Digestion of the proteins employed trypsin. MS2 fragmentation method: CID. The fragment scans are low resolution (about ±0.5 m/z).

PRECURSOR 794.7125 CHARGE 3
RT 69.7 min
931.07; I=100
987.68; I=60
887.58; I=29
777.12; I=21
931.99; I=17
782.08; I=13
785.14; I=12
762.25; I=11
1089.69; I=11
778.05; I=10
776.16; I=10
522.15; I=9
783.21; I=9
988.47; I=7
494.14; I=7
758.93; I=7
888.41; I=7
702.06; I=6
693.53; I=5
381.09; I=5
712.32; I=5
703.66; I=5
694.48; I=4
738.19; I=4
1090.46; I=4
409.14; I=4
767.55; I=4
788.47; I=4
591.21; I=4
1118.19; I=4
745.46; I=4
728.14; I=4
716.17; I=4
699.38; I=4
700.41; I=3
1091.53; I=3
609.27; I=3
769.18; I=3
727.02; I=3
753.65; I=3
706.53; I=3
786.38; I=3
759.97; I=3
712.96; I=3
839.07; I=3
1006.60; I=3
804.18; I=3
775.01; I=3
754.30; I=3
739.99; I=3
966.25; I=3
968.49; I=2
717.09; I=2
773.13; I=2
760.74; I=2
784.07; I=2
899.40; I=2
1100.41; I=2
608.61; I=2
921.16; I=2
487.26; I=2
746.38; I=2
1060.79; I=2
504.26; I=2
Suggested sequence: GFGFISPDDGSEDLFVHQSSIK
Probability: 90%
Theoretical neutral mass: 2381.1176 Da
Precursor mass error: -0.8 ppm
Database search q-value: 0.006
Order not shown by the fragments: G3-F4, D8-V16, H17-K22
Peak identities: 409.14 [b4], 522.15 [b5], 609.27 [b6], 699.38 [y6], 776.16 [y21^3], 839.07 [y15^2], 887.58 [y16^2], 931.07 [y17^2], 987.68 [y18^2], 1089.69 [y20^2]